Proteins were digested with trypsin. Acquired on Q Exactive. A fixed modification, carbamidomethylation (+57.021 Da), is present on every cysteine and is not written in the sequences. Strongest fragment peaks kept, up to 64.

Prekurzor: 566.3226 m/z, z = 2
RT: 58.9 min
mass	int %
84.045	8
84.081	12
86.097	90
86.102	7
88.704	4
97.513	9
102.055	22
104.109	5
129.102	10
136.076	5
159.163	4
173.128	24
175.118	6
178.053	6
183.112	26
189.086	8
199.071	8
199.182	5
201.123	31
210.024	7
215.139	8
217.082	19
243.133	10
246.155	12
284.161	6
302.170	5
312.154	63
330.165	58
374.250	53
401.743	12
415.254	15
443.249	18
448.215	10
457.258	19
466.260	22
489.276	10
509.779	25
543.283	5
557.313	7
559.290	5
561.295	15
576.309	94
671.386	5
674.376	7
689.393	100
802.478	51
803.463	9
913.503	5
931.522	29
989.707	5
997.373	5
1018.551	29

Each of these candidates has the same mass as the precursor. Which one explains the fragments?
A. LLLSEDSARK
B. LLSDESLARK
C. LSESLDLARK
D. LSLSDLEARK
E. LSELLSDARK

Best fit: E
Number of matched b and y ions: 4 for A, 3 for B, 9 for C, 6 for D and 13 for E.

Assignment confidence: near certain, 99%
Labelled peaks: 84.045 (imm E-H2O) | 84.081 (imm K-NH3) | 86.097 (imm L/I) | 102.055 (imm E) | 129.102 (y1-H2O) | 173.128 (a2) | 183.112 (b2-H2O) | 189.086 (int(SE-CO)) | 199.071 (int(SE-H2O)) | 201.123 (b2) | 215.139 (int(EL-CO)) | 217.082 (int(SE)) | 243.133 (int(EL)) | 302.170 (a3) | 312.154 (b3-H2O) | 330.165 (b3) | 374.250 (y3) | 401.743 (y7++) | 415.254 (a4) | 443.249 (b4) | 457.258 (y8-H2O++) | 466.260 (y8++) | 489.276 (y4) | 509.779 (y9++) | 557.313 (parent-H2O++) | 576.309 (y5) | 671.386 (y6-H2O) | 689.393 (y6) | 802.478 (y7) | 913.503 (y8-H2O) | 931.522 (y8) | 1018.551 (y9)